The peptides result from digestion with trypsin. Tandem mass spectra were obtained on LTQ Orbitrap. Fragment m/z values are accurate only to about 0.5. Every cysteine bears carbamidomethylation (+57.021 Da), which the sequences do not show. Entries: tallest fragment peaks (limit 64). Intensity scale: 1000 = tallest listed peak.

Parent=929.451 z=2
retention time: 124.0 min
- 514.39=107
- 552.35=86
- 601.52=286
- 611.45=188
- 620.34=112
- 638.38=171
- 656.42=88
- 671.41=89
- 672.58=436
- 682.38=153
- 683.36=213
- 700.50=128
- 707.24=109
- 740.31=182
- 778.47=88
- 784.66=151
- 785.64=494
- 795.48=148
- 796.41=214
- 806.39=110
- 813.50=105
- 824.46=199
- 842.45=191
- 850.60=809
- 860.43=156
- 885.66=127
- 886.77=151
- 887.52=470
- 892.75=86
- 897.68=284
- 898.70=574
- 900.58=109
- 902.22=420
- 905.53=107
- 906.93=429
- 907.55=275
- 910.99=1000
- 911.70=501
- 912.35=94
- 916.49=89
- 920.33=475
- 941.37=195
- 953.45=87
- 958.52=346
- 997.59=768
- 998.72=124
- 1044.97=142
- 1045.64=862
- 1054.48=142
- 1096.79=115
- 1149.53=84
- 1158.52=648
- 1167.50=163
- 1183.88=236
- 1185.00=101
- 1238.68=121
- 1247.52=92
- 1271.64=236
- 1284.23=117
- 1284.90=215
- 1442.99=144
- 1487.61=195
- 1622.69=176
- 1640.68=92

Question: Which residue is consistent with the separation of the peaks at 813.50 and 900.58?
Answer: Peak-to-peak difference 87.08; matches serine (S), residue mass 87.03.

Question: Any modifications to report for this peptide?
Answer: None.

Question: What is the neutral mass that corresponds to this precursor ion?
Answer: That works out to 1856.887 Da: (m/z − 1.00728) × 2.

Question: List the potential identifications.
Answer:
  QELSEILSAFEFMDAK (confidence 99%)

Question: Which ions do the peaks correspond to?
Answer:
611.45 → y5
740.31 → y6
887.52 → y7
958.52 → y8
1045.64 → y9
1158.52 → y10
1271.64 → y11
1487.61 → y13
700.50 → b6
813.50 → b7
900.58 → b8
1247.52 → b11
1640.68 → b14
941.37 → y8-NH3
682.38 → b6-H2O
683.36 → b6-NH3
795.48 → b7-H2O
796.41 → b7-NH3
953.45 → b9-H2O
1622.69 → b14-H2O
920.33 → precursor-H2O++

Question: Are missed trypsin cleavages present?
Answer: Zero.

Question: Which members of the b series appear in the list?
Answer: b6, b7, b8, b11 and b14.